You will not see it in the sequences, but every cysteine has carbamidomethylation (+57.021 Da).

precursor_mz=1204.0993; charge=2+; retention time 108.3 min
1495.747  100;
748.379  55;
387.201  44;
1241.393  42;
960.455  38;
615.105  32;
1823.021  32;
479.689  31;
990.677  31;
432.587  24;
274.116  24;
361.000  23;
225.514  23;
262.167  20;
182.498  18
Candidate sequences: {"SWLIDPAEPPEVLPELTEDEK": "possible, 60%"}
Fragment ions: 274.116 [b2+], 387.201 [b3+], 748.379 [y13++], 960.455 [y8+], 1495.747 [y13+]

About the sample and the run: Sample source (organism): Saccharomyces cerevisiae. Sample details: strain: S288c (ATCC 204508); material: tryptic digest of whole cells with spiked-in protein digests; spike-in mixture: sample 1. The protease here was trypsin. Mass spectrometer: Q Exactive. Fragmentation method: HCD.